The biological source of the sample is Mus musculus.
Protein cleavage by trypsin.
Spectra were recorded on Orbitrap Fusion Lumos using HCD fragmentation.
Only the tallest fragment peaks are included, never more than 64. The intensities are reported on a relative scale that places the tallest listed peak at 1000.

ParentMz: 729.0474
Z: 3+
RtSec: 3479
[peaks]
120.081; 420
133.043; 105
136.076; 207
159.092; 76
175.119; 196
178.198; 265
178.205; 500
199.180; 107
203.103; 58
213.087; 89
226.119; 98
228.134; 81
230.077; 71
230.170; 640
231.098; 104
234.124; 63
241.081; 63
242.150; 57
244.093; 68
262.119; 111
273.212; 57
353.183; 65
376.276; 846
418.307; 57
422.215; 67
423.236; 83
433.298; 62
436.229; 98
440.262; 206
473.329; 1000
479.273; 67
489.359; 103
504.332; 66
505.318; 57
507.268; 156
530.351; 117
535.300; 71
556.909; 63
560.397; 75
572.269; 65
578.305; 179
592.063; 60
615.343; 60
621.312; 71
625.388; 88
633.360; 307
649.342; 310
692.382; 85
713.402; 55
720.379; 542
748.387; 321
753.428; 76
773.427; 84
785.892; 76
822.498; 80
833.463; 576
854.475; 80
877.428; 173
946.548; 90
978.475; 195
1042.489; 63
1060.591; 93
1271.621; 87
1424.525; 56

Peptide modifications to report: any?
Yes, the peptide bears carbamidomethylation on C16 and a TMT 6/10/11-plex tag on K18.

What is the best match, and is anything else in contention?
VQAHAAAALINFTEDC(cam)PK(tmt) (0.99)

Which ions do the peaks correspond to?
{"immonium F": 120.08, "immonium C(cam)": 133.04, "internal TE-28": 203.10, "internal TE-18": 213.09, "b2": 228.13, "tag ion": 230.17, "internal TE": 231.10, "internal NF-28": 234.12, "internal NF": 262.12, "y1": 376.28, "b4": 436.23, "y2": 473.33, "a5": 479.27, "b5": 507.27, "b6": 578.31, "y3": 633.36, "b7": 649.34, "a8": 692.38, "b8": 720.38, "y4": 748.39, "b9": 833.46, "y5": 877.43, "b10": 946.55, "y6": 978.48, "b11": 1060.59}

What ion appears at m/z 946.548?
The signal at m/z 946.548 is annotated b10: the first 10 residues (VQAHAAAALI), charge 1+.

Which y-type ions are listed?
y1, y2, y3, y4, y5 and y6.

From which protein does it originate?
Importin-5 (Ipo5, Q8BKC5), residues 458 to 475.

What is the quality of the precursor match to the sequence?
We calculate m/z 729.0473, so the error is +0.2 ppm.